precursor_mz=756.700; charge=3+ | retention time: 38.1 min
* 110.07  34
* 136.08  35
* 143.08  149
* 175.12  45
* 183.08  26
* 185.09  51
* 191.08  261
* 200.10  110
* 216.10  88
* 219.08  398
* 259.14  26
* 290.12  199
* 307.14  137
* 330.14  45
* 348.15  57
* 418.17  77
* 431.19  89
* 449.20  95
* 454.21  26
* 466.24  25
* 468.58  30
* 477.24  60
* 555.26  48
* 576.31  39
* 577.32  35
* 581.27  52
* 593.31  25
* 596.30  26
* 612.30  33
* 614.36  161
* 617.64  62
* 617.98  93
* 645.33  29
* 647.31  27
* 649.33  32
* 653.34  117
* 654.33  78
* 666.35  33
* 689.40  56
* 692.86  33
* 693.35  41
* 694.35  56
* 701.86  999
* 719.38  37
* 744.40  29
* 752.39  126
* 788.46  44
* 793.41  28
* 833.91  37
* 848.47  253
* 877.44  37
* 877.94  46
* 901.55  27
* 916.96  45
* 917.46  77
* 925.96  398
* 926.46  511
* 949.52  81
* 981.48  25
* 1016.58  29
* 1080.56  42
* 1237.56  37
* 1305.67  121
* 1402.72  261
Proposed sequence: SMAQPSYTPPQMTPHPTQLR
Match confidence: firm, 99%
Molecular formula: C98H154N28O30S2
From protein: Homeobox protein Meis2 (MEIS2, O14770)
Protein positions: 401-420
Stretches of unproven order: S1-M2, S6-Y7, P10-Q11, P14-H15, P16-L19
Annotation: 701.86 y12++, 926.46 y16++ 13C, 925.96 y16++, 219.08 b2, 191.08 a2, 1402.72 y12, 848.47 y7, 290.12 b3, 614.36 y5, 752.39 y13++, 1305.67 y11, 653.34 y11++, 200.10 int. AQ, 449.20 int. PSYT, 949.52 y8, 418.17 b4, 917.46 y16-NH3++, 348.15 int. PSY, 185.09 int. PS, 555.26 int. PPQMT, 877.94 y15++ 13C, 175.12 y1, 330.14 int. PSY-H2O, 916.96 y16-H2O++, 1080.56 y9, 693.35 y12-NH3++, 877.44 y15++, 136.08 Imm-Y, 110.07 Imm-H, 692.86 y12-H2O++, 454.21 int. PPQM, 596.30 y10-NH3++, 981.48 y17-NH3++

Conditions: Sample species: Homo sapiens. Peptide fragmentation: HCD.